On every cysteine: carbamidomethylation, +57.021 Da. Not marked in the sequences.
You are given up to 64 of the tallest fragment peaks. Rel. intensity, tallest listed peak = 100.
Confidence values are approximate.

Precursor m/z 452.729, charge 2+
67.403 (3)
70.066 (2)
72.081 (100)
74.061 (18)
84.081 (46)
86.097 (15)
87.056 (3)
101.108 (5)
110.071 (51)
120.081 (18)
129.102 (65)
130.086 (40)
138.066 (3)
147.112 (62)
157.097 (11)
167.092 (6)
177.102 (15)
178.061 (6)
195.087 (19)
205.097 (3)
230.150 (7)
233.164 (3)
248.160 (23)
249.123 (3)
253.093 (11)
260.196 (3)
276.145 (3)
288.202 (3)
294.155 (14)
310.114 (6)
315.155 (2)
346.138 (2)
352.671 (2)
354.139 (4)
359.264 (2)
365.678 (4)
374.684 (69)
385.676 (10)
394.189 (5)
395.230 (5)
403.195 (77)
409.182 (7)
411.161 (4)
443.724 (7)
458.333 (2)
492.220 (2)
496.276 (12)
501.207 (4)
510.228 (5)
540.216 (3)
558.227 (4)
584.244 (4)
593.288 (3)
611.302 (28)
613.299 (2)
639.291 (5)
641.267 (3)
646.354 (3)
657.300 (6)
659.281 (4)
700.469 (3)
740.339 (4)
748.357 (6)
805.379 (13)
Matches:
1. VGHDTFTK (confidence 99%)
Modifications: none | Theoretical neutral mass: 903.4450 Da | Taxon: Streptomyces avidinii | Order not shown by the fragments: none
Annotation:
imm(V)	72.081
imm(T)	74.061
imm(K-NH3)	84.081
imm(K)	101.108
imm(H)	110.071
imm(F)	120.081
a2	129.102
y1-NH3	130.086
y1	147.112
b2	157.097
int GH-CO	167.092
int GH	195.087
b4 2+	205.097
y2-H2O	230.150
y2	248.160
int TF	249.123
int HD	253.093
b3-H2O	276.145
b3	294.155
int GHD	310.114
int HDT	354.139
y6-H2O 2+	365.678
y6 2+	374.684
y7-H2O 2+	394.189
y3	395.230
y7 2+	403.195
b4	409.182
int GHDT	411.161
parent-H2O 2+	443.724
b5-H2O	492.220
y4	496.276
int HDTF	501.207
b5	510.228
y5-H2O	593.288
y5	611.302
b6-H2O	639.291
b6	657.300
b7-H2O	740.339
y6	748.357
y7	805.379

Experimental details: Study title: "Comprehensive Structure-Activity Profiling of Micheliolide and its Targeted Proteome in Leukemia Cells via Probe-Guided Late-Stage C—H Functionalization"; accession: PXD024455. Biological source: Homo sapiens. Sample conditions: strain: M9-ENL1; material: cell lysate; extract: neutravidin pull-down with biotinylated micheliolide probe. For digestion, trypsin was used. The fragmentation method was HCD, and the measurements were made on Q Exactive Plus.